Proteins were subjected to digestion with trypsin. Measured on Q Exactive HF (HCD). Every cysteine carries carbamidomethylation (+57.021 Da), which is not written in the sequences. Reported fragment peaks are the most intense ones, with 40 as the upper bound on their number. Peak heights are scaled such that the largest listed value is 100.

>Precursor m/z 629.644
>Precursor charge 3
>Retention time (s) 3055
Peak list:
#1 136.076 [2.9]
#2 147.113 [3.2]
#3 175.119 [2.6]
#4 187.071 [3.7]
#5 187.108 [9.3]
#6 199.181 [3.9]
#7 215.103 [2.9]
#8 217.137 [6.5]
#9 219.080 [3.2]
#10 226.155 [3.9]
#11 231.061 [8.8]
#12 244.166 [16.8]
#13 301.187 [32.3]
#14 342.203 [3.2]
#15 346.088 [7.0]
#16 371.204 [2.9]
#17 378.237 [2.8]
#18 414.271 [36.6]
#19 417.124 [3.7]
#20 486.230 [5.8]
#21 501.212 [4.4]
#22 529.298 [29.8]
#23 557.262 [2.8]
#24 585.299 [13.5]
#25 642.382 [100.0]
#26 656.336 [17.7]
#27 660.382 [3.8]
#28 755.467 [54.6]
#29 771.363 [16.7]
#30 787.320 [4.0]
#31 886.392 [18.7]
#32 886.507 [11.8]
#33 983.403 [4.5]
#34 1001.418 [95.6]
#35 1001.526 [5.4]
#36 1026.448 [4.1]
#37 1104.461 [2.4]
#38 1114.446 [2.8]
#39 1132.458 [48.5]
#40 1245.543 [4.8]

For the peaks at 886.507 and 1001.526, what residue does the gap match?
Taking the difference yields 115.019, in agreement with aspartate (D), residue mass 115.027.

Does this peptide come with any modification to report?
No, none.

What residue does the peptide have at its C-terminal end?
The residue is lysine (K).

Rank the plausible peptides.
#1 DVRDVADDDMILDIGPK: 0.99

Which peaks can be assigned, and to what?
147.11: y1+ | 187.07: internal AD | 187.11: a2+ | 215.10: b2+ | 226.16: y2-H2O+ | 231.06: internal DD | 244.17: y2+ | 301.19: y3+ | 342.20: internal ILD | 346.09: internal DDD | 371.20: b3+ | 378.24: y7++ | 414.27: y4+ | 417.12: internal ADDD | 486.23: b4+ | 501.21: b9++ | 529.30: y5+ | 585.30: b5+ | 642.38: y6+ | 656.34: b6+ | 755.47: y7+ | 771.36: b7+ | 886.39: b8+ | 886.51: y8+ | 983.40: b9-H2O+ | 1001.42: b9+ | 1001.53: y9+ | 1104.46: a10+ | 1114.45: b10-H2O+ | 1132.46: b10+ | 1245.54: b11+

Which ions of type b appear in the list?
b2, b3, b4, b5, b6, b7, b8, b9, b10 and b11.

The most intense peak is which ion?
m/z 642.382: y6+, the last 6 residues (LDIGPK), charge 1+.

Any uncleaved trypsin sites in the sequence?
1, after R3.

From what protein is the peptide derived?
Phosphoglycerate kinase, plasmid (cbbKP, P50320), residues 298 to 314.